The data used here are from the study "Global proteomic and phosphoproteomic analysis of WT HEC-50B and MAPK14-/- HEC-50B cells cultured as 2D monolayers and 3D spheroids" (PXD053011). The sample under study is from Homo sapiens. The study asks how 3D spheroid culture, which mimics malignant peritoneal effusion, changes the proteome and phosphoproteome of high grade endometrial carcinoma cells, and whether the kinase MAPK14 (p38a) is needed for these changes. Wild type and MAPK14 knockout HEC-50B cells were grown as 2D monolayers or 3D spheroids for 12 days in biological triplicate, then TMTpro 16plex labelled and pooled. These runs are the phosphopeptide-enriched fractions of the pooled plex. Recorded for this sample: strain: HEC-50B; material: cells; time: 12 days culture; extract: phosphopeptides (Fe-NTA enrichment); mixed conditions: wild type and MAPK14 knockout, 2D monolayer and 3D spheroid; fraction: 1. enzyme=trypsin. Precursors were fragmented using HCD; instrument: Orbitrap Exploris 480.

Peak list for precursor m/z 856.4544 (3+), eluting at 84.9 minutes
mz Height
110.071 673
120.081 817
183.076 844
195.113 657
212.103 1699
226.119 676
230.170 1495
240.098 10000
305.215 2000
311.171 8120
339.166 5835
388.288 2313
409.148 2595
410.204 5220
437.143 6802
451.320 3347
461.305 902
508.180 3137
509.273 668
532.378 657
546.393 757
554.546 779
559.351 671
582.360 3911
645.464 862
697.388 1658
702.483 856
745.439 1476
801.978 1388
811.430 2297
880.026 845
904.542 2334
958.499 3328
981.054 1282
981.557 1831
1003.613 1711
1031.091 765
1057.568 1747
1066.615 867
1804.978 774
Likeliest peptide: (ac)-AS(ph)GVAVSDGVIK(tmtpro)VFNDMK(tmtpro), firm
Modifications: acetylation on the N-terminus, phosphorylation on S2, a TMTpro tag on K12 and a TMTpro tag on K18
Chemical formula: C98[13C]14H186N23[15N]4O36PS
Mass error: +2.0 ppm
Protein's organism: Homo sapiens
Measured neutral mass: 2566.341 Da
Residues the ladder does not order: A1-V4, S7-D8, G9-V10
Fragment ions: 120.081 -> imm F; 183.076 -> b2-H3PO4+; 240.098 -> b3-H3PO4+; 305.215 -> tag ion; 339.166 -> b4-H3PO4+; 409.148 -> a4+; 410.204 -> b5-H3PO4+; 437.143 -> b4+; 451.320 -> y1+; 508.180 -> b5+; 509.273 -> b6-H3PO4+; 532.378 -> int(K(tmtpro)V); 546.393 -> int(IK(tmtpro)); 582.360 -> y2+; 645.464 -> int(VIK(tmtpro)); 697.388 -> y3+; 702.483 -> int(GVIK(tmtpro)); 745.439 -> y7++; 801.978 -> y8++; 811.430 -> y4+; 880.026 -> y10++; 958.499 -> y5+; 981.054 -> y12++; 981.557 -> y12++ iso1; 1057.568 -> y6+